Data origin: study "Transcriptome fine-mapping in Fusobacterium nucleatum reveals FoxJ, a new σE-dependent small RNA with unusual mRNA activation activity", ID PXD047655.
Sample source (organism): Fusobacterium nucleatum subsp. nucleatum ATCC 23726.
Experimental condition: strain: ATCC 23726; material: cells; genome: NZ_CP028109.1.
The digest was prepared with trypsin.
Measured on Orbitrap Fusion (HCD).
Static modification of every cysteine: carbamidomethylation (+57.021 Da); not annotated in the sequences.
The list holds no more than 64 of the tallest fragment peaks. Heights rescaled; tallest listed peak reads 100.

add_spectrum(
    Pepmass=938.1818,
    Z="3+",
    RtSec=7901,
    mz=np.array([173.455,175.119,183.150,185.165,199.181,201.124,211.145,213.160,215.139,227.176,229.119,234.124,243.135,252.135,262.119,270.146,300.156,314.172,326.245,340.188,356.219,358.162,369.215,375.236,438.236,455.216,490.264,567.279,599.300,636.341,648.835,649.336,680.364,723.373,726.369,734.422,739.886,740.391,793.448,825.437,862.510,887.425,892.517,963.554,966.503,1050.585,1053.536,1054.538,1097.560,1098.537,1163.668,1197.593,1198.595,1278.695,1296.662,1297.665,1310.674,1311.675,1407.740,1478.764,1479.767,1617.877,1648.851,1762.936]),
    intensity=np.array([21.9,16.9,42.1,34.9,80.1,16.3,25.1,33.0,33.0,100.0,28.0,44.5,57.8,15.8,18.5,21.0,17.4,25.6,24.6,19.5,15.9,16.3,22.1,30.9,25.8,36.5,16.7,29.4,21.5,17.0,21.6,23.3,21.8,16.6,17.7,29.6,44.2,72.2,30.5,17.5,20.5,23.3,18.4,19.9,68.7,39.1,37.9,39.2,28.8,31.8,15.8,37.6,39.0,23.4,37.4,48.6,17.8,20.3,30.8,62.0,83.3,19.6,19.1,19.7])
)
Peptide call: LLVLDEPTAVLTEDEAQILLETMKK
How sure: strong
Modifications: none
Calculated monoisotopic mass: 2811.5191 Da
Intensity explained: 13%
Backbone bonds with an ion: 5 of 24
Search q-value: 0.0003
Source protein: ABC transporter, ATP-binding protein (rbsA, D5RDK3)
Protein positions: 179-203
Measured neutral mass: 2811.524 Da
Residues the ladder does not order: L4-L11, T12-I18, E21-K25
Peak labels: 636.341 y5, 862.510 y7, 1648.851 y14, 227.176 b2, 326.245 b3, 199.181 a2